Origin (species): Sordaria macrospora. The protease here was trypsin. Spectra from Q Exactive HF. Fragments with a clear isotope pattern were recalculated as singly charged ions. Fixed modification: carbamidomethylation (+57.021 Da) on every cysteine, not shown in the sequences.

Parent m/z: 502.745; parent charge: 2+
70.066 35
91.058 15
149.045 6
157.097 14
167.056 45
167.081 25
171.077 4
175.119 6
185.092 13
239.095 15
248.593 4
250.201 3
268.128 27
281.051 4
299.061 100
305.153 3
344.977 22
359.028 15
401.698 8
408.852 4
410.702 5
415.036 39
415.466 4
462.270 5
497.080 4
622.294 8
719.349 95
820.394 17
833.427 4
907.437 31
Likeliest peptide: PSTPCSTVR, 99%
Mods: only the fixed ones
Formula: C40H69N13O15S
Monoisotopic mass: 1003.4757 Da
Intensity explained: 50%
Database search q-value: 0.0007
Source protein: OPT oligopeptide transporter (SMACR_03063, A0A8S8ZU29)
Neutral mass: 1003.475 Da
Stretches of unproven order: S6-V8
Peak identities:
70.066 35 immonium P
91.058 15 ?
149.045 6 ?
157.097 14 a2
167.056 45 ?
167.081 25 b2-H2O
171.077 4 ?
175.119 6 y1
185.092 13 b2
239.095 15 ?
248.593 4 ?
250.201 3 ?
268.128 27 b3-H2O
281.051 4 ?
299.061 100 ?
305.153 3 ?
344.977 22 ?
359.028 15 ?
401.698 8 y7-H2O 2+
408.852 4 ?
410.702 5 y7 2+
415.036 39 ?
415.466 4 ?
462.270 5 y4
497.080 4 ?
622.294 8 y5
719.349 95 y6
820.394 17 y7
833.427 4 ?
907.437 31 y8